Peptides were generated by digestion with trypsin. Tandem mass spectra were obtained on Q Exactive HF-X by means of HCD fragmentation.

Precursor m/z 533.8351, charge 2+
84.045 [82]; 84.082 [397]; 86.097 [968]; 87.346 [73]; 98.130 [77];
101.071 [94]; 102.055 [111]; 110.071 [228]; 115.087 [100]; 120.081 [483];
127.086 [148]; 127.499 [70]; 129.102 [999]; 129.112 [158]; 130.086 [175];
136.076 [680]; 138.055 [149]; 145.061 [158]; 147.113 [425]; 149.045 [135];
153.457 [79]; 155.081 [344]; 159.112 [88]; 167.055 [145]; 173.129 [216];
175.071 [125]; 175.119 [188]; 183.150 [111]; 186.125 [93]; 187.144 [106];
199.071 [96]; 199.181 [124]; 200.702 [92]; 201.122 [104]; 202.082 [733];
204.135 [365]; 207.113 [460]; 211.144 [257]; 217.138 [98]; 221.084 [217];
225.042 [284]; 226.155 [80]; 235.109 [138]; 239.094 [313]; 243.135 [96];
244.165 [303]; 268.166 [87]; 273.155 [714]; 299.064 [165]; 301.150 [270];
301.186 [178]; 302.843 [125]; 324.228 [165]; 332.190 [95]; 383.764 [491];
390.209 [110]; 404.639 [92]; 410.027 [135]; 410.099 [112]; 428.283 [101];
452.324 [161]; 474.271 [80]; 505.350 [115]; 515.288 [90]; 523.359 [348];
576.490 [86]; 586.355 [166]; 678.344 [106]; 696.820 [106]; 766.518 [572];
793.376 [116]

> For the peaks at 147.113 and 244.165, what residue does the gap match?
Peak-to-peak difference 97.052; matches proline (P), residue mass 97.053.

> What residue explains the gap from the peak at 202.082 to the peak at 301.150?
The residue mass of valine (V) is 99.068, which matches the gap of 99.068.

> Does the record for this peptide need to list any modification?
The answer is no.

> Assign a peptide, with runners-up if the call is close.
SGGVPLIKAPK
ID confidence: fairly confident, 95%
Other possibilities: none found

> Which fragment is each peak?
84.082	immonium K-17
86.097	immonium L/I
129.102	y1-18
130.086	y1-17
145.061	b2
147.113	y1
202.082	b3
226.155	y2-18
244.165	y2
273.155	a4
301.150	b4
324.228	PLI internal
383.764	y7^2
452.324	PLIK internal
523.359	PLIKA internal
766.518	y7